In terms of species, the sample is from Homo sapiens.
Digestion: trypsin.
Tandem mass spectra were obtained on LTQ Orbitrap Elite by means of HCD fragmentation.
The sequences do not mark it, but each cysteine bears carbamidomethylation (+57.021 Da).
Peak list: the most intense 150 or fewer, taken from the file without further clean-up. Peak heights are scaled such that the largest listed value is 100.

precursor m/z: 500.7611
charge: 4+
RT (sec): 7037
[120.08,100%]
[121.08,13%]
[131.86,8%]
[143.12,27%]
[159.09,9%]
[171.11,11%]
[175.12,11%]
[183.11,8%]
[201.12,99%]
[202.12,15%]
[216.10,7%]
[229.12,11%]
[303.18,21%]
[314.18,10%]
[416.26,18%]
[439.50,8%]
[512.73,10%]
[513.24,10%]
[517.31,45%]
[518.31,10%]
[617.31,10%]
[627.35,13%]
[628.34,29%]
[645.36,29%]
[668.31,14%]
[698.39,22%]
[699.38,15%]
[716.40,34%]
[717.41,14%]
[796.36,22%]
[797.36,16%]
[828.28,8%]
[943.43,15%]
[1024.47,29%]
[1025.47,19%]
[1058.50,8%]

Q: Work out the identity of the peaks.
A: 175.12: y1 | 303.18: y2 | 416.26: y3 | 517.31: y4 | 645.36: y5 | 716.40: y6 | 229.12: b2 | 1024.47: b9 | 512.73: b9²⁺ | 627.35: y5-H2O | 628.34: y5-NH3 | 314.18: y5-H2O²⁺ | 698.39: y6-H2O | 699.38: y6-NH3 | 201.12: a2 | 120.08: immonium F | 121.08: immonium F 13C | 518.31: y4 13C | 1025.47: b9 13C

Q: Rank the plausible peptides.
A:
1. DLSSHQLNEFLAQTLQR, probability 0.99

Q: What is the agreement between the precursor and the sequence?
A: The computed m/z is 500.7604; the error is therefore +1.5 ppm.

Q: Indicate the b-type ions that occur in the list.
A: b2 and b9.

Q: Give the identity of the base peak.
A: The peak at m/z 120.08 belongs to immonium F, i.e. the immonium ion of phenylalanine.